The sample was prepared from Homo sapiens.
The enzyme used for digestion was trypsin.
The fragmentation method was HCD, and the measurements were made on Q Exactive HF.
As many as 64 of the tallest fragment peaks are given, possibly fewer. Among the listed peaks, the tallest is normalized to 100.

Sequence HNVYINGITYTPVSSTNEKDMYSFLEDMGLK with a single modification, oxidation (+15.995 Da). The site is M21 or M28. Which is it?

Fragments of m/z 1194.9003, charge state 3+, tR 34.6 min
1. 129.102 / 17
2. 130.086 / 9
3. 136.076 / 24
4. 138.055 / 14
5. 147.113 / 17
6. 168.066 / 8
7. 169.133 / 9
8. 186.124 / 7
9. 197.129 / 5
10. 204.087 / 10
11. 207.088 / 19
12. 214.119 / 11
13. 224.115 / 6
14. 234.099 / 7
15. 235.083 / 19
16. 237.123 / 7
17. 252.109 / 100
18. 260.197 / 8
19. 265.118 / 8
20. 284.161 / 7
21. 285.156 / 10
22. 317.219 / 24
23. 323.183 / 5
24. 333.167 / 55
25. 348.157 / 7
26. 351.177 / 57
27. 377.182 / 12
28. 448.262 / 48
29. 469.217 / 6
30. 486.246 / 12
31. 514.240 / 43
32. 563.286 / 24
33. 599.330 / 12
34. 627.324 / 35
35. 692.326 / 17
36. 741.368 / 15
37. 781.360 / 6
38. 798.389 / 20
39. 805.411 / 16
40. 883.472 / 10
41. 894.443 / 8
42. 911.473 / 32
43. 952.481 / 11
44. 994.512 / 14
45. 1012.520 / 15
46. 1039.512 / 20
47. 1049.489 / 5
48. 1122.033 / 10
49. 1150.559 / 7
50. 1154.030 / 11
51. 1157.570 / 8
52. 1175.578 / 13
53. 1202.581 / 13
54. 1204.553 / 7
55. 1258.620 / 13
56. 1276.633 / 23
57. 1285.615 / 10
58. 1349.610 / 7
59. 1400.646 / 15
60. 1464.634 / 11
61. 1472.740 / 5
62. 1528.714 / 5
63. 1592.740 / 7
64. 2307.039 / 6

M21 bears the modification, and the peptide is HNVYINGITYTPVSSTNEKDM[Oxidation]YSFLEDMGLK. M21, not M28, is consistent with y4 at 448.262, y5 at 563.286 and y9 at 1039.512.

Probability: 99%
Fragment annotation: y1-H2O 129.102 | y1-NH3 130.086 | Y immonium 136.076 | y1 147.113 | int(PV-CO) 169.133 | int(NV-CO) 186.124 | int(PV) 197.129 | int(NV) 214.119 | a2 224.115 | b2-H2O 234.099 | b2-NH3 235.083 | int(TY-CO) 237.123 | b2 252.109 | y2 260.197 | int(TY) 265.118 | int(PVS) 284.161 | int(ING) 285.156 | y3 317.219 | a3 323.183 | b3-H2O 333.167 | b3 351.177 | int(NVY) 377.182 | y4 448.262 | a4 486.246 | b4 514.240 | y5 563.286 | a5 599.330 | b5 627.324 | y6 692.326 | b6 741.368 | b7-NH3 781.360 | b7 798.389 | y7 805.411 | a8 883.472 | b8-NH3 894.443 | b8 911.473 | y8 952.481 | b9-H2O 994.512 | b9 1012.520 | y9 1039.512 | y20-CH4SO 2+ 1122.033 | y20 2+ 1154.030 | b10-H2O 1157.570 | b10 1175.578 | y10 1202.581 | y21 2+ 1204.553 | b11-H2O 1258.620 | b11 1276.633 | y11-CH4SO 1285.615 | y11 1349.610 | y12-CH4SO 1400.646 | y12 1464.634 | b13 1472.740 | y13 1592.740 | y20 2307.039